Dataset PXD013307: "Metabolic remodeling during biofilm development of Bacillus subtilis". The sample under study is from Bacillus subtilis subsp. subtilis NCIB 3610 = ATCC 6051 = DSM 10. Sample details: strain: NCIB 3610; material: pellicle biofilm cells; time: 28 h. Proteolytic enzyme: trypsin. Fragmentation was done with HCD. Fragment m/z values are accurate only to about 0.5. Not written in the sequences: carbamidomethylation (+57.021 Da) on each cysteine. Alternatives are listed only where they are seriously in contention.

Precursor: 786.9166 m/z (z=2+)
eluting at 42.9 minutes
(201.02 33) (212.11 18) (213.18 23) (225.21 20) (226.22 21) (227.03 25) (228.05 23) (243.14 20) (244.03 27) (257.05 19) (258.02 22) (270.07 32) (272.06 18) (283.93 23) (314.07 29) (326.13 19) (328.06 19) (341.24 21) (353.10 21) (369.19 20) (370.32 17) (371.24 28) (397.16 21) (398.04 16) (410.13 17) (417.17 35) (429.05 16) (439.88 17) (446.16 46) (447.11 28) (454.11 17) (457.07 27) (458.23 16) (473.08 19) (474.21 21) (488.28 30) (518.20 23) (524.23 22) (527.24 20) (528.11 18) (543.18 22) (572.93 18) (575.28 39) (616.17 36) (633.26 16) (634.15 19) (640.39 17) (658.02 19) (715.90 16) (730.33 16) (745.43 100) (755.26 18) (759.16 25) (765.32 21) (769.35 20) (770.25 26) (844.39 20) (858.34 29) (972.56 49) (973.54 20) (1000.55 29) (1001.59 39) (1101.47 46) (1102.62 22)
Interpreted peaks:
417.17  y3+
488.28  y4+
616.17  y5+
745.43  y6+
858.34  y7+
972.56  y8+
1101.47  y9+
270.07  b3+
371.24  b4+
353.10  b4-H2O+
454.11  b5-H2O+
973.54  y8+ isotope
1102.62  y9+ isotope
Top candidate: GIVTTENIEQAIER
Match confidence: almost certain, 99%
Molecular formula: C66H113N19O25; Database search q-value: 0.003; Taxon: Bacillus subtilis; Stretches of unproven order: G1-V3, I12-R14